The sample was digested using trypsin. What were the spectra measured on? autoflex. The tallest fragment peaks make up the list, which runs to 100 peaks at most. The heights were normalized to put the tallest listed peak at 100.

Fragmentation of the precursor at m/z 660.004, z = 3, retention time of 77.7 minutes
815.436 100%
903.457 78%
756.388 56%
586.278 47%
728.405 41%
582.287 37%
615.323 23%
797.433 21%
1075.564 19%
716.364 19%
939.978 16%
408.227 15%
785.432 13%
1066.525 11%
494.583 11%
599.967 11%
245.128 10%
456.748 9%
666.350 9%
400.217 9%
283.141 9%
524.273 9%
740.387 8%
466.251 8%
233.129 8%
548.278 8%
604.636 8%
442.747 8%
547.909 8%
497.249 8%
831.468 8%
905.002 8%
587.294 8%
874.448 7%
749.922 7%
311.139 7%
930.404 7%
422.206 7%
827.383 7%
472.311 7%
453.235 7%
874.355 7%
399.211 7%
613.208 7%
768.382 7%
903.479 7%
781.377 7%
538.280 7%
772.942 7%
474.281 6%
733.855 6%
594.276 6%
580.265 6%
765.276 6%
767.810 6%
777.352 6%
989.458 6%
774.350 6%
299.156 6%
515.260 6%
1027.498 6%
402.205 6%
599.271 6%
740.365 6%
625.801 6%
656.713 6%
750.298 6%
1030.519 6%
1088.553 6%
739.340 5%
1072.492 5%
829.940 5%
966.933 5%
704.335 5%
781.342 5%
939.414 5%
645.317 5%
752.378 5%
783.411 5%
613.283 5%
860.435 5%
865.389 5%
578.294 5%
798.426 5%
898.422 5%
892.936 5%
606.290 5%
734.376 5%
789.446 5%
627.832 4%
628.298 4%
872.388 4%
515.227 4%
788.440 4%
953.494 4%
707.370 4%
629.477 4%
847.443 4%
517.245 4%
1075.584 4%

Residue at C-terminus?
Lysine [K].

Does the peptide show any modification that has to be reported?
No modifications to list.

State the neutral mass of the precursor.
The m/z less the proton mass (1.00728), all multiplied by 3, is 1976.990 Da.

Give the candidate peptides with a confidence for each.
VFRPDISPYFGLFYEK (prob. 99%)

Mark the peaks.
m/z 283.141: int. YF-CO
m/z 299.156: b5-H2O(2+)
m/z 311.139: int. YF
m/z 399.211: b7-H2O(2+)
m/z 408.227: b7(2+)
m/z 456.748: b8(2+)
m/z 538.280: b9(2+)
m/z 578.294: int. PYFGL
m/z 582.287: y9(2+)
m/z 586.278: y4
m/z 615.323: b5
m/z 625.801: y10(2+)
m/z 728.405: b6
m/z 756.388: y6
m/z 797.433: b7-H2O
m/z 815.436: b7
m/z 903.457: y7
m/z 939.978: y15(2+)
m/z 1066.525: y8
m/z 1075.564: b9

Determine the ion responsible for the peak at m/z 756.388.
The signal at m/z 756.388 corresponds to y6, namely the last 6 residues (GLFYEK), charge 1+.

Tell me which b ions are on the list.
b5, b6, b7, b8 and b9.

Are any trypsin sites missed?
None.

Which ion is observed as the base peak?
The annotation at m/z 815.436 is b7, which stands for the first 7 residues (VFRPDIS), charge 1+.